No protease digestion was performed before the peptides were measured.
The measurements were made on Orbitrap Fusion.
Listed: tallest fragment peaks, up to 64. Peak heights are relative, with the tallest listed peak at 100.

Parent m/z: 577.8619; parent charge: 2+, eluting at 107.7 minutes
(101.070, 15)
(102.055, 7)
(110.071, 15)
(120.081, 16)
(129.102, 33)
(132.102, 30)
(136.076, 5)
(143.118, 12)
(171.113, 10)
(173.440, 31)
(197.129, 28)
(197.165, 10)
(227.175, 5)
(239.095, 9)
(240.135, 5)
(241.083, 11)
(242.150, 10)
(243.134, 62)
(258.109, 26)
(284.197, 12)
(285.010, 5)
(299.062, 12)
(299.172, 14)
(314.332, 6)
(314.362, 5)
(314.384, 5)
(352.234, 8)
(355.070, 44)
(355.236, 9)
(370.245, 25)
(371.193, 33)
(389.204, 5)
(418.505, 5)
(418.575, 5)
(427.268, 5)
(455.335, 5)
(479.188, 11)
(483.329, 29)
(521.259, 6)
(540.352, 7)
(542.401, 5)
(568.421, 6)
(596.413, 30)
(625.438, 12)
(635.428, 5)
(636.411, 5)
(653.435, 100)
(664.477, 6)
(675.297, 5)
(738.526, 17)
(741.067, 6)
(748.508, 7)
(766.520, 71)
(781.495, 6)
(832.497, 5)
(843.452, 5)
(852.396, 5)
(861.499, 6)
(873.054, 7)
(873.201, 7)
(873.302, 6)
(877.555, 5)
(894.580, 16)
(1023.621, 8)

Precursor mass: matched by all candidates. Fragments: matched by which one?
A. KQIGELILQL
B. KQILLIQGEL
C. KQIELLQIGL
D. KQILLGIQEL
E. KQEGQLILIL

D
Ion types: b and y; matched: 4 for A, 6 for B, 4 for C, 9 for D and 2 for E.

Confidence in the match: near certain, 99%
Annotation: [(101.070, "Q immonium"), (102.055, "E immonium"), (132.102, "y1+"), (143.118, "LG-CO internal"), (171.113, "LG internal"), (227.175, "IL internal"), (240.135, "b2-NH3+"), (242.150, "QI internal"), (243.134, "y2-H2O+"), (258.109, "QE internal"), (284.197, "LLG internal"), (299.172, "GIQ internal"), (352.234, "b3-H2O+"), (355.236, "QIL internal"), (370.245, "b3+"), (371.193, "y3-H2O+"), (389.204, "y3+"), (455.335, "a4+"), (483.329, "b4+"), (568.421, "a5+"), (596.413, "b5+"), (625.438, "a6+"), (635.428, "b6-H2O+"), (636.411, "b6-NH3+"), (653.435, "b6+"), (738.526, "a7+"), (748.508, "b7-H2O+"), (766.520, "b7+"), (877.555, "b8-NH3+"), (894.580, "b8+"), (1023.621, "b9+")]